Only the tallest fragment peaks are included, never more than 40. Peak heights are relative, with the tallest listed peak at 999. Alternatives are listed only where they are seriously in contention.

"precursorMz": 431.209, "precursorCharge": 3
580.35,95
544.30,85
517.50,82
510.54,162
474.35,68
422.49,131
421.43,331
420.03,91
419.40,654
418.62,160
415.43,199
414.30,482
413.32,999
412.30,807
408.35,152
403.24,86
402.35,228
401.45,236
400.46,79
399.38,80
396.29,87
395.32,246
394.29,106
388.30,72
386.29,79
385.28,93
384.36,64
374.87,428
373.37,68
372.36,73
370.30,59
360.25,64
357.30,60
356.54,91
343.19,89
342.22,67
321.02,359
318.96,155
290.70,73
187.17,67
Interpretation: EEGEVPASAFQK [85%]
PTMs: none
Theoretical neutral mass: 1290.6092 Da
Share of listed intensity explained: 15%
Bond coverage: 4 of 11
Protein match: Caveolae-associated protein 3 (CAVIN3, Q969G5)
Position in protein: 129-140
Measured neutral mass: 1290.605 Da
Order taken from the database: G3-V5, S8-K12
What each peak is:
580.35,95 "y5+"
544.30,85 "b5+"
517.50,82 "y10++"
510.54,162 "n/a"
474.35,68 "n/a"
422.49,131 "n/a"
421.43,331 "n/a"
420.03,91 "n/a"
419.40,654 "n/a"
418.62,160 "n/a"
415.43,199 "n/a"
414.30,482 "n/a"
413.32,999 "n/a"
412.30,807 "n/a"
408.35,152 "n/a"
403.24,86 "n/a"
402.35,228 "n/a"
401.45,236 "n/a"
400.46,79 "n/a"
399.38,80 "n/a"
396.29,87 "n/a"
395.32,246 "n/a"
394.29,106 "n/a"
388.30,72 "n/a"
386.29,79 "n/a"
385.28,93 "n/a"
384.36,64 "n/a"
374.87,428 "y7++"
373.37,68 "n/a"
372.36,73 "n/a"
370.30,59 "n/a"
360.25,64 "n/a"
357.30,60 "n/a"
356.54,91 "n/a"
343.19,89 "n/a"
342.22,67 "n/a"
321.02,359 "b6++"
318.96,155 "n/a"
290.70,73 "y5++"
187.17,67 "n/a"

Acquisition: The sample derives from Homo sapiens. Sample conditions: material: carotid atherosclerotic plaque tissue; clinical group: carotid atherosclerosis; method: SDS-PAGE in-gel tryptic digest, label-free LC-MS/MS; fraction: gel band 14. Proteins were cut into peptides with trypsin. MS/MS fragmentation: CID. Fragment m/z values are accurate only to about 0.5.